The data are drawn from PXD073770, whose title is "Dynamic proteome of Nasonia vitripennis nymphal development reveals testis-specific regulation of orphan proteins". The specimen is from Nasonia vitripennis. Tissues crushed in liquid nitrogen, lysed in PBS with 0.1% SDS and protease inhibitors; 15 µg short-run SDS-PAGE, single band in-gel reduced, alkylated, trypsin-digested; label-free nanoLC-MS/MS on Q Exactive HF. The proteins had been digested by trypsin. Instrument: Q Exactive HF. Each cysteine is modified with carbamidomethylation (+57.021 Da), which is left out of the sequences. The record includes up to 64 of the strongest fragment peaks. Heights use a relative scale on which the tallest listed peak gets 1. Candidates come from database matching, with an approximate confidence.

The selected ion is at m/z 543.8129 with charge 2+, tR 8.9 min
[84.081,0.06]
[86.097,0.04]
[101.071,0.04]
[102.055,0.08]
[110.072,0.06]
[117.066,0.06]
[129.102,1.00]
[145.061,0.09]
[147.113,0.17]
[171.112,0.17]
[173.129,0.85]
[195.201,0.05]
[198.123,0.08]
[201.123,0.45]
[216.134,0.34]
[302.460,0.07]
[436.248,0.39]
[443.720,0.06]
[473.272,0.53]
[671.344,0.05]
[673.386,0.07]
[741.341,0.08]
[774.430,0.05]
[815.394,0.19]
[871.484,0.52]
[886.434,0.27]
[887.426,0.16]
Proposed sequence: SKPTTVPQTK, probability 99%
PTMs: none
Molecular formula: C47H83N13O16
Calculated monoisotopic mass: 1085.6081 Da
Explained intensity: 55%
Bond coverage: 5 of 9
Precursor neutral mass: 1085.611 Da
Peaks accounted for: immonium K-NH3 = 84.081, immonium Q = 101.071, y_1-H2O = 129.102, y_1 = 147.113, b_2-H2O = 198.123, b_2 = 216.134, y_8(2+) = 436.248, y_4 = 473.272, y_6 = 673.386, y_7 = 774.430, y_8 = 871.484